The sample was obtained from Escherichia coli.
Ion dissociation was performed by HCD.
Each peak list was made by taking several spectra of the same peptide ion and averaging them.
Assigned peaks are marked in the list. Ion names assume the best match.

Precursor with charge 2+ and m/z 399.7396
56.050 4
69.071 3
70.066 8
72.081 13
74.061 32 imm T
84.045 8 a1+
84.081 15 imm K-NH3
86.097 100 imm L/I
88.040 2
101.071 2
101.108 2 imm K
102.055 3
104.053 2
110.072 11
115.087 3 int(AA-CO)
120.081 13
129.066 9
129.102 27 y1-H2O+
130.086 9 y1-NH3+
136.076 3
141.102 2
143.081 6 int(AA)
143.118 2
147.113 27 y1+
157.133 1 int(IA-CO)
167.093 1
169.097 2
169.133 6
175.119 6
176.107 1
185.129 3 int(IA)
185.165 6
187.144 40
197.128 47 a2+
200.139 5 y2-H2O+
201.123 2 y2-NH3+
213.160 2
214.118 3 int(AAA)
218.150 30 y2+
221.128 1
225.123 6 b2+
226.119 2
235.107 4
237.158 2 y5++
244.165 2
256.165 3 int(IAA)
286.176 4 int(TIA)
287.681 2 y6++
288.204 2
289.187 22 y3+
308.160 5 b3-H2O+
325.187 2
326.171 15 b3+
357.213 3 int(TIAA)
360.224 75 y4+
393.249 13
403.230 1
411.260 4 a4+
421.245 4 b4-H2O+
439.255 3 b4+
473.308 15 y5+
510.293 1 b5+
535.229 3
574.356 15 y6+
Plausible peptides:
#1 E(pyro)ITIAAAK	very strong
Modifications: cyclisation to pyroglutamate on E1 | Formula: C36H63N9O11